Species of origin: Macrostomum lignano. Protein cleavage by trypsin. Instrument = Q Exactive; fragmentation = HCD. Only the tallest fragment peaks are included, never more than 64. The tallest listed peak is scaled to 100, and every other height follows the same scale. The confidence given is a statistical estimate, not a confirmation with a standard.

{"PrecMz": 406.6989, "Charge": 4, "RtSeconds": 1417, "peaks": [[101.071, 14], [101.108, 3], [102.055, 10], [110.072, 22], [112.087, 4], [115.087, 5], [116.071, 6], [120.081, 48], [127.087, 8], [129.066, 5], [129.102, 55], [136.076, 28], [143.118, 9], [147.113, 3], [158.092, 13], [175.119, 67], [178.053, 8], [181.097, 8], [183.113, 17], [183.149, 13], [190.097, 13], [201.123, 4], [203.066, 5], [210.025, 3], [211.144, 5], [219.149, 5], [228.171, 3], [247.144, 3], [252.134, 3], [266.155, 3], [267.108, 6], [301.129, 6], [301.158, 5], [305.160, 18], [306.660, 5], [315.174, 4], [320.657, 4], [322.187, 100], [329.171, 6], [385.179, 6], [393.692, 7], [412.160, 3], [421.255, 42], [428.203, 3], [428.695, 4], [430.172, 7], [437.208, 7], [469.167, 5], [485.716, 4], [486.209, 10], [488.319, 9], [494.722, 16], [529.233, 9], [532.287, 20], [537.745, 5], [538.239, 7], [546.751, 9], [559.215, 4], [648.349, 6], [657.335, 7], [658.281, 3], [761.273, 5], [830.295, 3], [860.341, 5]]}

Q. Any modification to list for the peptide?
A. None.

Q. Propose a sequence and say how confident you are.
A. KVEYHESDSQVFR
P(correct): 99%
Next best: n/a

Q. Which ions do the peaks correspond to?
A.
y1: 175.119
y2: 322.187
y3: 421.255
b2: 228.171
b5: 657.335
b5²⁺: 329.171
b6²⁺: 393.692
b7²⁺: 437.208
b8²⁺: 494.722
b9²⁺: 538.239
y1-NH3: 158.092
y2-NH3: 305.160
y4-NH3: 532.287
b2-NH3: 211.144
b5-NH3²⁺: 320.657
b6-NH3²⁺: 385.179
b7-H2O²⁺: 428.203
b7-NH3²⁺: 428.695
b8-H2O²⁺: 485.716
b8-NH3²⁺: 486.209
b9-H2O²⁺: 529.233
a1: 101.108
int SD: 203.066
int VF-CO: 219.149
int VF: 247.144
int HE: 267.108
int YH: 301.129
int EYH-H2O: 412.160
int EYH: 430.172
int HESD: 469.167
int EYHE: 559.215
imm. Q: 101.071
imm. E: 102.055
imm. H: 110.072
imm. R-NH3: 112.087
imm. F: 120.081
imm. Y: 136.076

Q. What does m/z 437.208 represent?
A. The ion b7²⁺ gives the peak at m/z 437.208; it corresponds to the first 7 residues (KVEYHES), charge 2+.

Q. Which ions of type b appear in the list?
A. b2, b5, b6, b7, b8 and b9.